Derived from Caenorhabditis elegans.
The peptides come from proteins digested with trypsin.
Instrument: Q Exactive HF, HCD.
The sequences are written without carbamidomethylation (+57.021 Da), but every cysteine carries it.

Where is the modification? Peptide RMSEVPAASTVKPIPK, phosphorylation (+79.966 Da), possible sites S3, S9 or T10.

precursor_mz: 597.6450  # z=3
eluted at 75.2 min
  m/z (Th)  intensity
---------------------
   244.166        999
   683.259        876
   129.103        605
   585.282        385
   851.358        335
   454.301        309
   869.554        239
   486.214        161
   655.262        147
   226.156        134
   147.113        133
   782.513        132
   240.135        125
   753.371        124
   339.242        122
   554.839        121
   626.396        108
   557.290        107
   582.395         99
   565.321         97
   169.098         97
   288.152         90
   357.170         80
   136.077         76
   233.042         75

The modification sits at S3, so the peptide is RMS[+79.9663]EVPAASTVKPIPK. b5 at 683.259, b7 at 851.358 and y8 at 869.554 will fit S3 but will not fit S9. With the modification on S3 there is a fit to b5 at 683.259, b7 at 851.358 and y8 at 869.554; with it on T10 there is not.

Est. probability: 99%
Matched peaks: {"129.103": "y1-H2O", "147.113": "y1", "169.098": "PA internal", "226.156": "y2-H2O", "240.135": "PAA internal", "244.166": "y2", "288.152": "b2", "339.242": "y3-H2O", "357.170": "b3-H3PO4", "454.301": "y4", "486.214": "b4-H3PO4", "554.839": "y11^2", "582.395": "y5", "585.282": "b5-H3PO4", "655.262": "a5", "683.259": "b5", "753.371": "b7-H3PO4", "782.513": "y7", "851.358": "b7", "869.554": "y8"}